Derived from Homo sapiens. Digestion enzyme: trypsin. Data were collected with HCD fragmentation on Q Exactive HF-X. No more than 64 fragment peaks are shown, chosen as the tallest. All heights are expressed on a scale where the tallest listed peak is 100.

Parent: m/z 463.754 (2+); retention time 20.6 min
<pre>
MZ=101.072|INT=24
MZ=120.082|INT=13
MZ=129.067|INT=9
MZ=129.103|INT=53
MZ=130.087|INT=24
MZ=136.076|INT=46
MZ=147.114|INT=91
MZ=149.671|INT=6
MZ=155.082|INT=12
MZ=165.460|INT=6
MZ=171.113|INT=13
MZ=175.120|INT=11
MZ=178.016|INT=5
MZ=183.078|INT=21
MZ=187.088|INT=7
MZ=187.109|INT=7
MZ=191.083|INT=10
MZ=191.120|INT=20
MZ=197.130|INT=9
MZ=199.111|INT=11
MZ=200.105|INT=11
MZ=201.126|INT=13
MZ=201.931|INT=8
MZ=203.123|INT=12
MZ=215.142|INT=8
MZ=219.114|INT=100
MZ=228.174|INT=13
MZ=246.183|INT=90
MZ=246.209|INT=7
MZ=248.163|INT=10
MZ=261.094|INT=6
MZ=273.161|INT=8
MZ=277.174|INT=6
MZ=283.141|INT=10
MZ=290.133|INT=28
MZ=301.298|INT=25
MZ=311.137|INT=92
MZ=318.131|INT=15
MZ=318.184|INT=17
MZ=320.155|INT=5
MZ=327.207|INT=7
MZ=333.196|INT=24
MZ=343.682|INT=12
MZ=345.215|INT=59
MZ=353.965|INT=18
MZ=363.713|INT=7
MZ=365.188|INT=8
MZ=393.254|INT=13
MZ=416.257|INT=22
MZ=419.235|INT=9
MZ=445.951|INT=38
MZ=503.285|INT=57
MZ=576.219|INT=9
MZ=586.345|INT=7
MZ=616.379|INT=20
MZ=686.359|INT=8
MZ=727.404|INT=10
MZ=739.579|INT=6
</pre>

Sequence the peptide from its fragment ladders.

Precursor (2+) at m/z 463.754: neutral mass 925.493 Da.

For the y series, read from the C-terminus and start from water plus a proton (19.018):
y1 147.114: +128.096 = K
y2 248.163: +101.049 = T
y3 345.215: +97.052 = P
y4 416.257: +71.042 = A
y5 503.285: +87.028 = S
y6 616.379: +113.094 = L/I
Interval from the last y ion to the full peptide (MH+): 310.12 = maybe F + Y; order not shown

b ladder, starting at 1.007 for a proton, read from the N-terminus:
b(n) 183.078: +182.071 = a gap (residues unknown)
b(n) 311.137: +128.059 = Q

The steps fix {182.071}QLSAPTK, where a mass stands for residues that they leave open. Each L may be isoleucine.

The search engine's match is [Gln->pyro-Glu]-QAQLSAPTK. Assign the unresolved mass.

182.071 = [Gln->pyro-Glu]-QA (calculated 182.069)
Whole peptide: calculated 925.487 Da, measured 925.493.

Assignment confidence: near certain, 99%
Interpreted peaks: 101.072 (immonium Q); 129.103 (y1-H2O); 130.087 (y1-NH3); 147.114 (y1); 155.082 (a2); 183.078 (b2); 248.163 (y2); 283.141 (a3); 311.137 (b3); 327.207 (y3-H2O); 345.215 (y3); 363.713 (y7-H2O²⁺); 416.257 (y4); 503.285 (y5); 616.379 (y6); 727.404 (y7-NH3)